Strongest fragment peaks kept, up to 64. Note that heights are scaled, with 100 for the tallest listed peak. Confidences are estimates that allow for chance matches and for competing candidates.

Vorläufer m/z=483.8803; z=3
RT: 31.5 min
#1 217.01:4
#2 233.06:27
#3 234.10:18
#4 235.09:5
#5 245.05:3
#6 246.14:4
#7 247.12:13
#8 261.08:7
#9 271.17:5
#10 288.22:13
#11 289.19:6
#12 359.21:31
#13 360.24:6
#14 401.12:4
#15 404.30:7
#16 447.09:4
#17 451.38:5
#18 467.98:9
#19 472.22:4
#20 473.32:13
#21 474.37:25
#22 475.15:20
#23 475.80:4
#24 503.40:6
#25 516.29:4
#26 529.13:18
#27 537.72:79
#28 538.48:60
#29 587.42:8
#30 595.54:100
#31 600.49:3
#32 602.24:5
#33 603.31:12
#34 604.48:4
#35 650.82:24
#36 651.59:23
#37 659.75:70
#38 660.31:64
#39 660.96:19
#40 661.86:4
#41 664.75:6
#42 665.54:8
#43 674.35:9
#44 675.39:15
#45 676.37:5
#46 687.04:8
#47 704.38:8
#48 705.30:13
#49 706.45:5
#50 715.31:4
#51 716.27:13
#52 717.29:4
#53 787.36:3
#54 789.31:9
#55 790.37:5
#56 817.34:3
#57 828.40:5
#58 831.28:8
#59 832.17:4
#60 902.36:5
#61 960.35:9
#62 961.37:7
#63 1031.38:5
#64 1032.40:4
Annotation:
ion	m/z
y2	288.22
y3	359.21
y4	474.37
y5	603.31
y6	674.35
y7	789.31
y8(2+)	473.32
y9(2+)	537.72
y10(2+)	595.54
y11(2+)	659.75
b2	261.08
y2-17	271.17
y11-18(2+)	650.82
a2	233.06
y3 13C	360.24
y5 13C	604.48
y7 13C	790.37
Top candidate: MEDERDAEDAIR
Certainty: near certain
Could also be: none found
PTMs: none | Elemental formula: C56H92N18O25S | Monoisotopic mass: 1448.6202 Da | Precursor error: -0.8 ppm | Share of listed intensity explained: 49% | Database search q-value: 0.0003

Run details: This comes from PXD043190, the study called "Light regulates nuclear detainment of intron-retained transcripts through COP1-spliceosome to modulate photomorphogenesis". The sample under study is from Arabidopsis thaliana. The sample: genotype: DCS5 overexpression (YFP tag); treatment: immunoprecipitation bait DCS5 (YFP tag). Peptides were produced with trypsin as the protease. Fragment spectra were generated by HCD and measured on Orbitrap Fusion. Expect fragment mass errors of up to 0.5 m/z.